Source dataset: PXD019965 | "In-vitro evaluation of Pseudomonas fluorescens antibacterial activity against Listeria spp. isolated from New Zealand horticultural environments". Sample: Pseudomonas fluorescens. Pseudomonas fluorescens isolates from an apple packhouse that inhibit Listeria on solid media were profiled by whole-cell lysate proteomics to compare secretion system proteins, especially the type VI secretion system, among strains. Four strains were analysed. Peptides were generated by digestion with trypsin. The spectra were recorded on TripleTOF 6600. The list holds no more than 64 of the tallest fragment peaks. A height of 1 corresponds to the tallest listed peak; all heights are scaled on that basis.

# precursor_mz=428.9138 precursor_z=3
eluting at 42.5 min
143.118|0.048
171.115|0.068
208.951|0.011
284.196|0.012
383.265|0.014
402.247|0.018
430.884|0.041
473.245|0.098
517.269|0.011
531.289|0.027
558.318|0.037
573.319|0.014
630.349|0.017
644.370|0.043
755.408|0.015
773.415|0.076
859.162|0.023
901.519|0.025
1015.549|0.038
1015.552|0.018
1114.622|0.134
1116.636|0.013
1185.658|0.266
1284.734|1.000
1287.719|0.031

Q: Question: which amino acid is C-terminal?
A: R (arginine).

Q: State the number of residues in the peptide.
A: 11 residues long.

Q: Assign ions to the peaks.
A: 143.118 (a2), 171.115 (b2), 402.247 (y3), 531.289 (y4), 644.370 (y5), 755.408 (y6-H2O), 773.415 (y6), 1015.552 (y8), 1114.622 (y9), 1185.658 (y10), 1284.734 (precursor)

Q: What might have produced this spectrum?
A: VAVNKELEVQR, very high, 99%